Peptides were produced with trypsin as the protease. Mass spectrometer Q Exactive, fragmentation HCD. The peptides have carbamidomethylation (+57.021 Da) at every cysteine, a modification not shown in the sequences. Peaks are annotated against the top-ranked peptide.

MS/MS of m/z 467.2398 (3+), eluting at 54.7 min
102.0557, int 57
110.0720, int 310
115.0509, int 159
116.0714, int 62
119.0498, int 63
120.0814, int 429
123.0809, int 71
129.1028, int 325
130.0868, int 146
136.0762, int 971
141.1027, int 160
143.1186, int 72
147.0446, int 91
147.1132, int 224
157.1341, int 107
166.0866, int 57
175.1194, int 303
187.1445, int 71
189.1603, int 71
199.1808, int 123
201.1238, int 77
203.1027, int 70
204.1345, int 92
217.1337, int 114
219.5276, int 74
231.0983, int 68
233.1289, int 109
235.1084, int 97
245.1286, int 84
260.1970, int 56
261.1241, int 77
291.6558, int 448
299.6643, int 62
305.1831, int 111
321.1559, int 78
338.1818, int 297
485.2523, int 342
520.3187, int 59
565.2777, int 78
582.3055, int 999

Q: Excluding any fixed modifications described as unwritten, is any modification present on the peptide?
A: Yes (a diglycine remnant of ubiquitin on K4).

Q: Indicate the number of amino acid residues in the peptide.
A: The peptide is 10 residues long.

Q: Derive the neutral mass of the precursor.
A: 1398.698 Da; that is (m/z − 1.00728) times 3.

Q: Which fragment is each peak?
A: 175.1194 y1, 338.1818 y2, 485.2523 y3, 582.3055 y4, 291.6558 y4++, 261.1241 b2, 321.1559 y2-NH3, 565.2777 y4-NH3, 233.1289 a2, 217.1337 int(PF-CO), 245.1286 int(PF), 120.0814 imm. F, 136.0762 imm. Y

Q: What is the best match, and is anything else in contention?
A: YPTK[+114.0429]VDPFYR [confident]

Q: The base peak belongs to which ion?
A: m/z 582.3055 represents y4, namely the last 4 residues (PFYR), charge 1+.

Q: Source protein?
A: Autism susceptibility gene 2 protein (AUTS2, Q8WXX7), residues 567 to 576.

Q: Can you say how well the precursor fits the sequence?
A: Expected m/z 467.2383; deviation +3.1 ppm.